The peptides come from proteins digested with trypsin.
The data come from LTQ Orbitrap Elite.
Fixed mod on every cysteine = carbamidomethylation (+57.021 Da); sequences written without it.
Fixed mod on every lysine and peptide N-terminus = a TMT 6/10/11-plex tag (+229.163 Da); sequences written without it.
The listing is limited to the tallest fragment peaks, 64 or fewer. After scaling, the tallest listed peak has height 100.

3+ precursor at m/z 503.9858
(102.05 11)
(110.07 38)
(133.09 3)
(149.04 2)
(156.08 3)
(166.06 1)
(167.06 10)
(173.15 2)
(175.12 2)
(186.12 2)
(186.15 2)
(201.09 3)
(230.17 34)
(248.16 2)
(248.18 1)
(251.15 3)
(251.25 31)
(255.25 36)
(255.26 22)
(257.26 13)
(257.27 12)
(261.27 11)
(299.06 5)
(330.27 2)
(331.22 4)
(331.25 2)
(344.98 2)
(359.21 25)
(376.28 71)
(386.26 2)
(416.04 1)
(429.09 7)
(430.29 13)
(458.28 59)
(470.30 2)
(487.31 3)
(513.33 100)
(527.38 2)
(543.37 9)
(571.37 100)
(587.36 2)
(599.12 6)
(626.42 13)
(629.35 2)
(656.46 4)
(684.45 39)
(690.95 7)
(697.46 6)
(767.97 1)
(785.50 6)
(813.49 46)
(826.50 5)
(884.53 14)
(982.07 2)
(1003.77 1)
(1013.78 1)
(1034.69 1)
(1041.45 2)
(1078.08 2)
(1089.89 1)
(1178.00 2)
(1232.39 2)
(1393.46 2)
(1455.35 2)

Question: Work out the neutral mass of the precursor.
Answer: A neutral mass of 1508.936 Da follows from (m/z − 1.00728) × 3.

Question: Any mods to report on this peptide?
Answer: No, none.

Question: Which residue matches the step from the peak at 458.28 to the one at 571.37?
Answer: The interval measures 113.09 and matches leucine or isoleucine (L/I), residue mass 113.08.

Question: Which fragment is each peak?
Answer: 376.28 = y1, 513.33 = y2, 626.42 = y3, 697.46 = y4, 826.50 = y5, 470.30 = y6^2, 359.21 = b1, 458.28 = b2, 571.37 = b3, 684.45 = b4, 813.49 = b5, 884.53 = b6, 331.22 = a1, 430.29 = a2, 543.37 = a3, 656.46 = a4, 785.50 = a5, 201.09 = int(EA), 251.15 = int(LH), 102.05 = imm. E, 110.07 = imm. H, 230.17 = tag ion

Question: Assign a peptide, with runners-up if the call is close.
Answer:
1. EVLIEALHK (confidence 0.99)

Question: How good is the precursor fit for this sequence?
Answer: Theoretical m/z = 503.9850, thus error = +1.6 ppm.

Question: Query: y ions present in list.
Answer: y1, y2, y3, y4, y5 and y6.

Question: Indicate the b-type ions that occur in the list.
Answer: b1, b2, b3, b4, b5 and b6.